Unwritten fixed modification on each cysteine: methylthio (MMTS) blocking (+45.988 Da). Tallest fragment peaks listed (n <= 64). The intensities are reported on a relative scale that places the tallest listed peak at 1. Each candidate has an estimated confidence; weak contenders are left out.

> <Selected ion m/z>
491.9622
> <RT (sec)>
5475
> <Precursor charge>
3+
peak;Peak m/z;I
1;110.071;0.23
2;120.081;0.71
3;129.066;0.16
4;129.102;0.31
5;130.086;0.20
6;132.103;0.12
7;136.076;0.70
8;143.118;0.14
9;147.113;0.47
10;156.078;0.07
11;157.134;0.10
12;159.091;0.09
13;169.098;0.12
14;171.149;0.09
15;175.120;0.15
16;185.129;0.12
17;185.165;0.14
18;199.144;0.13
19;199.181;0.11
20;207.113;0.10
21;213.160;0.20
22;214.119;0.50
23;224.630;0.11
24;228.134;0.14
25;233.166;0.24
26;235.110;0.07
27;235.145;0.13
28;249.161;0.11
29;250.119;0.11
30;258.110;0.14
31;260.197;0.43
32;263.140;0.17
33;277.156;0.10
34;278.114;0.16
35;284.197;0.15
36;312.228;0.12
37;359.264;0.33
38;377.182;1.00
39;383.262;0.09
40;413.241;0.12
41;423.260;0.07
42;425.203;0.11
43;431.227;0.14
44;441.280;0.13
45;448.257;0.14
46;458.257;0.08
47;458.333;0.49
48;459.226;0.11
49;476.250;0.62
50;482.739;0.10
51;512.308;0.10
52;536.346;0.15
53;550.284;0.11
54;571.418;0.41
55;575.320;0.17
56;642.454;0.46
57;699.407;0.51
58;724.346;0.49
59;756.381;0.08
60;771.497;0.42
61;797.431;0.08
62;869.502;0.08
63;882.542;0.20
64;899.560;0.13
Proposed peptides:
1. VNYVVQEAIVVIK	99%
Chemical formula: C69H116N16O19
Monoisotopic mass: 1472.8603 Da
Matched intensity: 64%
Backbone bonds with an ion: 11 of 12
Neutral mass: 1472.865 Da
Ions assigned: {"b3": 377.182, "Imm-Y": 136.076, "b4": 476.250, "b2": 214.119, "y4": 458.333, "y1": 147.113, "y6": 642.454, "y2": 260.197, "y7": 771.497, "y5": 571.418, "y3": 359.264, "y1-18": 129.102, "IV internal": 213.160, "y1-17": 130.086, "b5": 575.320, "YV internal": 263.140, "NY internal": 278.114, "AIV internal": 284.197, "VQ internal": 228.134, "QE internal": 258.110, "a4": 448.257, "IV-28 internal": 185.165, "y8-18(2+)": 441.280, "YV-28 internal": 235.145, "VV internal": 199.144, "y8": 899.560, "IVV internal": 312.228, "AI internal": 185.129, "EAIV internal": 413.241, "NY-28 internal": 250.119, "b4-17": 459.226, "AI-28 internal": 157.134, "VV-28 internal": 171.149}

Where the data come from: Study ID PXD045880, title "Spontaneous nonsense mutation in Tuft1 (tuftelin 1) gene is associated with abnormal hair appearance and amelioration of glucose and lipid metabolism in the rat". Sample organism: Rattus norvegicus. The study asks how a spontaneous nonsense mutation in the Tuft1 gene, found in the BXH6 recombinant inbred rat strain, affects glucose and lipid metabolism. Liver proteomes of four wild-type and four Tuft1 mutant BXH6 rats were compared by label-free DDA proteomics. Sample conditions: strain: BXH6 recombinant inbred; material: liver; genotype: wild type. Digestion enzyme: trypsin. Which instrument and fragmentation? Orbitrap Exploris 480 and HCD.